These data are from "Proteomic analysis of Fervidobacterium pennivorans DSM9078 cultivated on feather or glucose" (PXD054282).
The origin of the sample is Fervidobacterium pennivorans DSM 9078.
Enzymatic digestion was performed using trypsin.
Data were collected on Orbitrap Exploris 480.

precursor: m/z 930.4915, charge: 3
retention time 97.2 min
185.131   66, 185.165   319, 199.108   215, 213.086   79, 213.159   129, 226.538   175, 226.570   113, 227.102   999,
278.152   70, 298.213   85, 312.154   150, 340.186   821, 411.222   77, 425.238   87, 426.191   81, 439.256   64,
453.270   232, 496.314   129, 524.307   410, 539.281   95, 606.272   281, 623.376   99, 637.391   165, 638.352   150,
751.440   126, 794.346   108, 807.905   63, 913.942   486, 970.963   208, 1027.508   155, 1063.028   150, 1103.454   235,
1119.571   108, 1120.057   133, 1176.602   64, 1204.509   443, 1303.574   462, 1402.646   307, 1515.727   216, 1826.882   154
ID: VIPEILALNPDVLVVTGDHSTPC[Carbamidomethyl]AMK
Confidence: 0.50
Competing matches: VLPEILALNPDVLVVTGDHSTPC[Carbamidomethyl]AMK [0.50]
The I/L forms fit the peaks equally well.
Observed mass: 2788.453 Da
Fragment ions under the best match:
- y2 +MK, 278.152
- y5 +PC[Carbamidomethyl]A, 606.272
- y7 +ST, 794.346
- y10 +GDH, 1103.454
- y11 +T, 1204.509
- y12 +V, 1303.574
- y13 +V, 1402.646
- y14 +L, 1515.727
- y15++ +V, 807.905
- y17 +PD, 1826.882
- y17++, 913.942
- y18++ +N, 970.963
- y19++ +L, 1027.508
- y20++ +A, 1063.028
- y21++ +L, 1119.571
- b2 +VI, 213.159
- b4 +PE, 439.256
- a2, 185.165
- internal TP, 199.108
- internal PD, 213.086
- internal PE, 227.102
- internal ILA, 298.213
- internal PDV, 312.154
- internal IPE, 340.186
- internal PDVL, 425.238
- internal IPEI, 453.270
- internal PEILA, 524.307
- internal PDVLVV, 623.376
- internal PEILAL, 637.391